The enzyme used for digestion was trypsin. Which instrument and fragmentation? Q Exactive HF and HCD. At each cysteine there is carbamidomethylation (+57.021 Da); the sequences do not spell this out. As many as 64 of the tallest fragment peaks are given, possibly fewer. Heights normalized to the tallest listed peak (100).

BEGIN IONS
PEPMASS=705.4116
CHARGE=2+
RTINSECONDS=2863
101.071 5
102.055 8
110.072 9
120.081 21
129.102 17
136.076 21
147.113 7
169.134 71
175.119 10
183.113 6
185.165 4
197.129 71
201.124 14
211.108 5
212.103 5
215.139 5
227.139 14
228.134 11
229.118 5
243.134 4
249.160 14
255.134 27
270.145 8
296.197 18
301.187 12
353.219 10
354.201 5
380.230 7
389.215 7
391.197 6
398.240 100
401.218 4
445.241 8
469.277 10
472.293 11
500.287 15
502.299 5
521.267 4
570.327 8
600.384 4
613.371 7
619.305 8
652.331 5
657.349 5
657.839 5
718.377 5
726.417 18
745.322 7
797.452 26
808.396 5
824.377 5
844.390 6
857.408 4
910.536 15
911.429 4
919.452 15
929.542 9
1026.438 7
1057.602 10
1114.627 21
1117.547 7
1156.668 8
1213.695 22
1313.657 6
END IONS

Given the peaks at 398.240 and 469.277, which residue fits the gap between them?
Measured gap 71.037 versus residue mass 71.037: a match to alanine (A).

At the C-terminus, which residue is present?
Residue: lysine (K).

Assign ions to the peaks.
ion	m/z
imm F	120.08
y1-H2O	129.10
y1	147.11
a2	169.13
int(VT-H2O)	183.11
b2	197.13
int(VT)	201.12
int(AGV)	228.13
int(TAP)	270.15
b3	296.20
y3	301.19
b4	353.22
y4-H2O	380.23
int(GFIA)	389.22
y4	398.24
y5	469.28
a5	472.29
b5	500.29
y6	570.33
b6	613.37
y8	726.42
y9	797.45
y10	910.54
y11	1057.60
y12	1114.63
y13	1213.70

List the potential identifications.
{"PVVGFIAGVTAPPGK": 0.99}

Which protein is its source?
Succinate--CoA ligase [ADP-forming] subunit alpha (sucD, Q0KE74), residues 234 to 248.